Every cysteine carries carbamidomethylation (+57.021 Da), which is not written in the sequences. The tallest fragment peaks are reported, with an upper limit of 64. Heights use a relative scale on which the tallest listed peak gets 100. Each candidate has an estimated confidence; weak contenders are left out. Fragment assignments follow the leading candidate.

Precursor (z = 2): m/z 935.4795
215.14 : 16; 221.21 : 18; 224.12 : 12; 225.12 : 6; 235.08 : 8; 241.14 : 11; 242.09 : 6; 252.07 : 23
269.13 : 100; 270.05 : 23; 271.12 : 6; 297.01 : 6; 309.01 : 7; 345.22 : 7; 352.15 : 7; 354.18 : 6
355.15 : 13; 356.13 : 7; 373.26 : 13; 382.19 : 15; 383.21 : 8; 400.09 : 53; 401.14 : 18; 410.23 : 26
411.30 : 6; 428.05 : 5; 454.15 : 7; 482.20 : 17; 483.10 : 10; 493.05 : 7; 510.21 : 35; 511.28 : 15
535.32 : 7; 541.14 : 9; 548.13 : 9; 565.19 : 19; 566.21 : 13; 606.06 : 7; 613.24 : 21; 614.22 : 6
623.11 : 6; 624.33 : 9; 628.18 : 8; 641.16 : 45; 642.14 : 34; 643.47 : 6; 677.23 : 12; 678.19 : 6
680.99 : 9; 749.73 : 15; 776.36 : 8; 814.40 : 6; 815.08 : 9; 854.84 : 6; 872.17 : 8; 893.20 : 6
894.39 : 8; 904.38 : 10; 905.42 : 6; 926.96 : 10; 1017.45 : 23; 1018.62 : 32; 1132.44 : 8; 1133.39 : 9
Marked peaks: 535.32 = y4, 677.23 = y6, 776.36 = y7, 904.38 = y8, 1017.45 = y9, 1132.44 = y10, 680.99 = y12^2, 815.08 = y14^2, 242.09 = b2, 373.26 = b3, 510.21 = b4, 641.16 = b5, 224.12 = b2-H2O, 355.15 = b3-H2O, 493.05 = b4-NH3, 623.11 = b5-H2O, 345.22 = a3, 482.20 = a4, 613.24 = a5, 511.28 = b4 iso1, 678.19 = y6 iso1, 905.42 = y8 iso1
Potential peptides:
1. KIMHMPDLQVAATCVR | 0.99
PTMs: only the fixed ones
Calculated mass: 1868.9423 Da
Precursor mass error: +1.1 ppm
Share of listed intensity explained: 33%
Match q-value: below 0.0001
Protein's organism: Bacillus subtilis
Neutral mass: 1868.944 Da
Residues whose order the peaks leave open: K1-I2, T13-R16

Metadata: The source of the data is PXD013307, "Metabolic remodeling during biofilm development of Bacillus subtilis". Species sampled: Bacillus subtilis subsp. subtilis NCIB 3610 = ATCC 6051 = DSM 10. Conditions of this sample: strain: NCIB 3610; material: pellicle biofilm cells; time: 28 h. The proteins were cleaved with trypsin. Fragmentation used: HCD. Fragment masses are of low resolution, good to about 0.5 m/z.